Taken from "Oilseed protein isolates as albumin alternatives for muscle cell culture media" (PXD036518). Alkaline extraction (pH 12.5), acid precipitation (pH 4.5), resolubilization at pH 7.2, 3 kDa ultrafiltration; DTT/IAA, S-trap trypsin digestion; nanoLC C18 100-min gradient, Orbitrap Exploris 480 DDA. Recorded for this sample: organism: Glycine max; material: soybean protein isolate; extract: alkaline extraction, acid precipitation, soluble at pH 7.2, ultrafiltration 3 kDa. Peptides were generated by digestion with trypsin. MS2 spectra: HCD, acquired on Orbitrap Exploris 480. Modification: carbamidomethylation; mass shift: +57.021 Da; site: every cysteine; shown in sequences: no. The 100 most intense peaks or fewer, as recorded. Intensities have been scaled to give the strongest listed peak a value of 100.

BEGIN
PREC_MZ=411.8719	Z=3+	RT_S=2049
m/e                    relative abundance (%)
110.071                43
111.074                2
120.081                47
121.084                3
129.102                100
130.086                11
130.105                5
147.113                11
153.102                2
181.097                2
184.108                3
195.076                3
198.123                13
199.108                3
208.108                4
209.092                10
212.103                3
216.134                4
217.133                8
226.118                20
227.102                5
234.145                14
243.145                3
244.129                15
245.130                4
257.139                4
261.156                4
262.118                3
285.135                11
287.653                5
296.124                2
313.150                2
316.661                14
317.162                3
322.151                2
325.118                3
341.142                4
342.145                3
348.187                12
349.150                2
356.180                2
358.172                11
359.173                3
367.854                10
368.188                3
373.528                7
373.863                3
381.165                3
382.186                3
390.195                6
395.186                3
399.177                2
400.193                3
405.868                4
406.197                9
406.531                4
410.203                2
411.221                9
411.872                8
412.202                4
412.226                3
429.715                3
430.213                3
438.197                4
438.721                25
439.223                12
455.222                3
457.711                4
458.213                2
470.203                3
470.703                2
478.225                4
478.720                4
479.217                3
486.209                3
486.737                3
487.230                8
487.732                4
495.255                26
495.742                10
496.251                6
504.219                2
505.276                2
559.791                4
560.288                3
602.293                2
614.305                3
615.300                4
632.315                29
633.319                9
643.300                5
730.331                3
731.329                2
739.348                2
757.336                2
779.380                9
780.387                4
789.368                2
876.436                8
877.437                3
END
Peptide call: N(+0.98)KNPFHFNSK (0.99)
Modified residues: deamidation on N1
Molecular formula: C56H80N16O16
Monoisotopic mass: 1232.5938 Da
Observed mass: 1232.594 Da
Residues the ladder does not order: none
Annotation:
147.113: y1
234.145: y2
348.187: y3
495.255: y4
632.315: y5
316.661: y5++
779.380: y6
390.195: y6++
876.436: y7
438.721: y7++
495.742: y8++
559.791: y9++
373.528: y9+++
244.129: b2
358.172: b3
455.222: b4
602.293: b5
739.348: b6
129.102: y1-H2O
130.086: y1-NH3
478.225: y4-NH3
614.305: y5-H2O
429.715: y7-H2O++
486.737: y8-H2O++
487.230: y8-NH3++
226.118: b2-H2O
227.102: b2-NH3
341.142: b3-NH3
438.197: b4-NH3
216.134: a2
405.868: p-H2O+++
406.197: p-NH3+++
411.872: p+++
184.108: int. NP-CO
212.103: int. NP
217.133: int. PF-CO
243.145: int. KN
245.130: int. PF
257.139: int. FH-CO
262.118: int. FN
285.135: int. FH
349.150: int. FNS
359.173: int. NPF
382.186: int. PFH
399.177: int. HFN
486.209: int. HFNS
643.300: int. PFHFN
730.331: int. PFHFNS
110.071: H immonium
120.081: F immonium
111.074: H immonium isotope
121.084: F immonium isotope
130.105: y1-H2O isotope
317.162: y5++ isotope
373.863: y9+++ isotope
406.531: p-NH3+++ isotope
430.213: y7-H2O++ isotope
439.223: y7++ isotope
487.732: y8-NH3++ isotope
560.288: y9++ isotope
633.319: y5 isotope
731.329: int. PFHFNS isotope
780.387: y6 isotope
877.437: y7 isotope